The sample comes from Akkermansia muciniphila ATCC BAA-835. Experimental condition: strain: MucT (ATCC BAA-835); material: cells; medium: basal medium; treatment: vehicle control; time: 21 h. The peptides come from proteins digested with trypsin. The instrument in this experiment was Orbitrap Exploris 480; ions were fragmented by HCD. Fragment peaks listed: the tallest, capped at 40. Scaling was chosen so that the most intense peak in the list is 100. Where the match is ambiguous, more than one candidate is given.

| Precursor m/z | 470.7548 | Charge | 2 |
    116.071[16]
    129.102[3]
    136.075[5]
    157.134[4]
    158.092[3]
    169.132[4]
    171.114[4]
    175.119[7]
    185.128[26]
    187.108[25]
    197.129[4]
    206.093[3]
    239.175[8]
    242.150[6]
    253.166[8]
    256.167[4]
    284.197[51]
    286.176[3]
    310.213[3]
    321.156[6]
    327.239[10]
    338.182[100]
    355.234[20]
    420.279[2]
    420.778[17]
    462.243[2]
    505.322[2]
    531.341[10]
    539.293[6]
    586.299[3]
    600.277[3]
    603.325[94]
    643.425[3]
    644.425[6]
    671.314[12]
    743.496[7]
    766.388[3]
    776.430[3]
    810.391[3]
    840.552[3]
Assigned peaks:
y1 175.119
y2 338.182
y4 600.277
y5 671.314
b5 603.325
b6 766.388
y1-NH3 158.092
y2-NH3 321.156
y6-NH3 810.391
b2-NH3 253.166
b5-NH3 586.299
p-NH3(2+) 462.243
Imm-Y 136.075
Possible sequences: {"LRAFDYR": "secure, 99%"}
Calculated mass: 939.4926 Da; Mass error: +2.5 ppm; Matched intensity: 50%; Observed mass: 939.495 Da; Order not fixed by the main ion series: L1-R2, F4-D5